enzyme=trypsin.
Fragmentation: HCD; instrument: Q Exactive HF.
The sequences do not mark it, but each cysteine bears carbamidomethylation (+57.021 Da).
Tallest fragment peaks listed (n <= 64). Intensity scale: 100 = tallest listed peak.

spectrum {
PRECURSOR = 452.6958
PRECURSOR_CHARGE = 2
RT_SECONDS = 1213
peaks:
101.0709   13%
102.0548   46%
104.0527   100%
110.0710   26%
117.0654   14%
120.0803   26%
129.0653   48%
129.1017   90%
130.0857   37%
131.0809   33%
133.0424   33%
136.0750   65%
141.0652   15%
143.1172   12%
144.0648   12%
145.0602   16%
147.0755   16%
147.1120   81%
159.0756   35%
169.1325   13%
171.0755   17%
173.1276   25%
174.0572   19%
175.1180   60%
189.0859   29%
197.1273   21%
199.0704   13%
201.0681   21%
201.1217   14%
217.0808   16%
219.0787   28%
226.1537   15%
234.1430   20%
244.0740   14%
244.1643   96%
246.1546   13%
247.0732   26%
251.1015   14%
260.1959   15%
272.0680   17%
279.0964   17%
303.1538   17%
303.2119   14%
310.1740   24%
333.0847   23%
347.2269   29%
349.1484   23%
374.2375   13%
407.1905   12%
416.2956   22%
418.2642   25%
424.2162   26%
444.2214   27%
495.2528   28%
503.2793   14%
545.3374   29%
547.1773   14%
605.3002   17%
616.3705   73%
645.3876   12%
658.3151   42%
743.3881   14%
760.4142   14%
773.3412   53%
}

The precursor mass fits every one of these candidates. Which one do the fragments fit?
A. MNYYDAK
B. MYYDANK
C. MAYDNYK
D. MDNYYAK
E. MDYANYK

Candidate E: MDYANYK. Matched b and y ions per candidate: 2 for A, 2 for B, 4 for C, 4 for D and 7 for E.

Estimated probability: 99%
Peaks accounted for: 104.0527: imm. M; 129.1017: y1-18; 130.0857: y1-17; 136.0750: imm. Y; 147.1120: y1; 219.0787: a2; 247.0732: b2; 310.1740: y2; 349.1484: YAN internal; 407.1905: y3-17; 424.2162: y3; 495.2528: y4; 658.3151: y5; 773.3412: y6